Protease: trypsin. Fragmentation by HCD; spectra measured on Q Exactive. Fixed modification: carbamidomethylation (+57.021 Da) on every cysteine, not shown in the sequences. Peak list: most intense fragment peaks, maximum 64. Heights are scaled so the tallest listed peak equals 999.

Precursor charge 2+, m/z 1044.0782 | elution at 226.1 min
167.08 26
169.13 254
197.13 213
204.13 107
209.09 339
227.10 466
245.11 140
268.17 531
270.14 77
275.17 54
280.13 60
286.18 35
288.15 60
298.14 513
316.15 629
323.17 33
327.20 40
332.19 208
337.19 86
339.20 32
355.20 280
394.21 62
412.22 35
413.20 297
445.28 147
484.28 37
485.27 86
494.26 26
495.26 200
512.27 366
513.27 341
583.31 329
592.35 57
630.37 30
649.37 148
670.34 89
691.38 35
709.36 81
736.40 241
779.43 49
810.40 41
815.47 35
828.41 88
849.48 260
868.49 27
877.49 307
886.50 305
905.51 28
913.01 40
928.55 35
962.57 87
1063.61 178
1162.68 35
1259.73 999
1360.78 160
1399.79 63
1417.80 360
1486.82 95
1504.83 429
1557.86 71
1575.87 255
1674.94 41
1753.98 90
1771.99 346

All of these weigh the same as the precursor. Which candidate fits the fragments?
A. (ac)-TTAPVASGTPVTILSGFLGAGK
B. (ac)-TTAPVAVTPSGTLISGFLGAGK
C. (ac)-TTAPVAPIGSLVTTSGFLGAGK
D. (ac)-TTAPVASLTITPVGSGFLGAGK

A, peptide (ac)-TTAPVASGTPVTILSGFLGAGK. The counts of b and y ions that match are 27 for A, 20 for B, 17 for C and 19 for D.

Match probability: 99%
Fragment ions: 204.13 (y2 +GK), 275.17 (y3 +A), 332.19 (y4 +G), 445.28 (y5 +L), 592.35 (y6 +F), 649.37 (y7 +G), 736.40 (y8 +S), 849.48 (y9 +L), 962.57 (y10 +I), 1063.61 (y11 +T), 1162.68 (y12 +V), 1259.73 (y13 +P), 630.37 (y13++), 1360.78 (y14 +T), 1417.80 (y15 +G), 1504.83 (y16 +S), 1575.87 (y17 +A), 1674.94 (y18 +V), 1771.99 (y19 +P), 886.50 (y19++), 245.11 (b2 +(ac)-TT), 316.15 (b3 +A), 413.20 (b4 +P), 512.27 (b5 +V), 583.31 (b6 +A), 670.34 (b7 +S), 828.41 (b9 +GT), 1399.79 (y15-H2O), 1486.82 (y16-H2O), 1557.86 (y17-H2O), 779.43 (y17-H2O++), 1753.98 (y19-H2O), 877.49 (y19-H2O++), 913.01 (y20-H2O++), 227.10 (b2-H2O), 298.14 (b3-H2O), 494.26 (b5-H2O), 810.40 (b9-H2O), 288.15 (a3), 484.28 (a5), 169.13 (internal PV-CO), 197.13 (internal PV), 268.17 (internal APV), 270.14 (internal TAP), 339.20 (internal APVA), 355.20 (internal PVAS), 412.22 (internal PVASG), 513.27 (internal PVASGT)